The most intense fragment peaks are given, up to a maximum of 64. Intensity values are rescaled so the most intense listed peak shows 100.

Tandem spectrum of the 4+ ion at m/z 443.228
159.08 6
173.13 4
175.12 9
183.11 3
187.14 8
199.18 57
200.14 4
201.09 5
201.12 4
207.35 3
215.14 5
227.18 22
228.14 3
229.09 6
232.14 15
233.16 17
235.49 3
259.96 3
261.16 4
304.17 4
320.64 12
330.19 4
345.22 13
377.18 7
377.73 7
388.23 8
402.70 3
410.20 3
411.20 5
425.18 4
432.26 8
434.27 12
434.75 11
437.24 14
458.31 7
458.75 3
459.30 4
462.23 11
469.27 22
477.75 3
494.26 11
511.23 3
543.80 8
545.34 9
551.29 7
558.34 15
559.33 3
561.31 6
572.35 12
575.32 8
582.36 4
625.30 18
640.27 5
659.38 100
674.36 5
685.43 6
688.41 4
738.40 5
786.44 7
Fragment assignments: 175.12 is y1 +R; 345.22 is y3 +AV; 432.26 is y4 +S; 545.34 is y5 +L; 659.38 is y7 +GG; 330.19 is y7 2+; 228.14 is GGL internal; 411.20 is HSSV internal
Proposed sequence: SNLHSSVMASPGGLSAVR
Match confidence: 90%
Modifications: none; Chemical formula: C73H124N24O25S; Monoisotopic mass: 1768.8890 Da; Matched intensity: 26%; Bond coverage: 5 of 17; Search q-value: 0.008; Observed mass: 1768.883 Da; Residues the ladder does not order: S1-P11, A16-V17

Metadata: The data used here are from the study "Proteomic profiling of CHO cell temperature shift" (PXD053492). The specimen is from Cricetulus griseus. Sample details: strain: CHO-K1 (monoclonal antibody producing); material: cells; medium: SFM-II; treatment: temperature shift to 31 °C. Proteolysis: trypsin. Instrument = Orbitrap Eclipse; fragmentation = HCD.